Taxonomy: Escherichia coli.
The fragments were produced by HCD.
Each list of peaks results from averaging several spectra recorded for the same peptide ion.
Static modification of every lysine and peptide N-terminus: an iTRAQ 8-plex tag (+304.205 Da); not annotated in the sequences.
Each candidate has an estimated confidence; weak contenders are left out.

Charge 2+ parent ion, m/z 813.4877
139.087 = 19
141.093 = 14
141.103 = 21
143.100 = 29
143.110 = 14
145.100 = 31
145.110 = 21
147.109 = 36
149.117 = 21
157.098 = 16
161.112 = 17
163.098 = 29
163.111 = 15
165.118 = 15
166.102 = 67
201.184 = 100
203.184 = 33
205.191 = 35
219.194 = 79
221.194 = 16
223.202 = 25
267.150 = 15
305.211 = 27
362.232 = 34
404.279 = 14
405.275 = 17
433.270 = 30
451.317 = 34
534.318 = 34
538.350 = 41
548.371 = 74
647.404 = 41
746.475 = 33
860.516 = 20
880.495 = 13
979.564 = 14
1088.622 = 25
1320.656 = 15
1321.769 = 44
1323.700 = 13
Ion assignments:
451.317	y(1)
538.350	y(2)
880.495	y(5)
979.564	y(6)
362.232	b(1)
433.270	b(2)
534.318	b(3)
647.404	b(4)
746.475	b(5)
860.516	b(6)
1088.622	b(8)
405.275	a(2)
305.211	cleaved tag
Putative peptide: GATLVNLDSK
Posterior probability: 99%
Other contenders: none
Formula: C57[13C]14H124N18[15N]2O22
Protein's organism: Escherichia coli
Residues the ladder does not order: L7-D8